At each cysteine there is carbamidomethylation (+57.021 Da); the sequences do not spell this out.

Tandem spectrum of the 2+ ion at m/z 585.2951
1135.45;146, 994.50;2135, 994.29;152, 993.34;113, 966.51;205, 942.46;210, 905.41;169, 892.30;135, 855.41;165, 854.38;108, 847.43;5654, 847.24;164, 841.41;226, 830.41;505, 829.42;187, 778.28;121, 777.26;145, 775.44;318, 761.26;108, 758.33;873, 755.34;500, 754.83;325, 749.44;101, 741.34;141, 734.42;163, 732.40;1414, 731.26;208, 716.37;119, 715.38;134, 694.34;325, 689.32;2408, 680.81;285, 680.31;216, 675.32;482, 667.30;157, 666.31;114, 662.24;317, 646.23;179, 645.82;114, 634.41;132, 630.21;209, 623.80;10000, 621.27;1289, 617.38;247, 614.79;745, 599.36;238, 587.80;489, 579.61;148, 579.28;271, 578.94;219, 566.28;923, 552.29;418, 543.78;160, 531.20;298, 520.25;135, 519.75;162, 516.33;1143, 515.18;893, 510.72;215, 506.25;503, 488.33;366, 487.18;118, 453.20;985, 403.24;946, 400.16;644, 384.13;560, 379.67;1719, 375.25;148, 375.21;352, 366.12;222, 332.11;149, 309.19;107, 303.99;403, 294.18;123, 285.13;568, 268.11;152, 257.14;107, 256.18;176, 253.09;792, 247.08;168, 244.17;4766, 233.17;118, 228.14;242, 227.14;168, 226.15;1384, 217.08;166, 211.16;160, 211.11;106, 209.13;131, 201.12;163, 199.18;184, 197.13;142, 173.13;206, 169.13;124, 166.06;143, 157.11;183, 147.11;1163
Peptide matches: {"LNTFGDDIFK": "90%"}
Mods: none | Molecular formula: C54H80N12O17 | Matched intensity: 5% | Bond coverage: 5 of 9 | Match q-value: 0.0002 | From protein: Laminin subunit gamma 3 (LAMC3, F1N0T1) | Residues: 242-251 | Protein's organism: Bos taurus | Precursor neutral mass: 1168.576 Da
Fragment matches: [(147.11, "y1"), (211.11, "b2-NH3"), (228.14, "b2"), (294.18, "y2"), (519.75, "y9-H2O++"), (520.25, "y9-NH3++"), (694.34, "y6"), (841.41, "y7"), (942.46, "y8")]
Probable second peptide in the scan: RVFITDDFHDMMPK [z=3] - y2 244.17, b2 256.18, y3 375.21, b3 403.24, y4 506.25, b4 516.33, b5 617.38, y5 621.27, b6 732.40, y6 758.33, b7 847.43, b8 994.50, y9 1135.45

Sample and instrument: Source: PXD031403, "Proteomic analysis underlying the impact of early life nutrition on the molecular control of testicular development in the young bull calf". The sample analysed here came from Bos taurus. Holstein bull calves were fed a high or moderate plane of nutrition for the first 12 weeks of life. Testes parenchyma proteomes were compared to see how early life nutrition affects testicular development. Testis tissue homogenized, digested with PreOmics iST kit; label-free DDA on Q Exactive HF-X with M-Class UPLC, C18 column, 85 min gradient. Sample details: material: testes parenchyma. Protease: trypsin. The fragments were produced by HCD.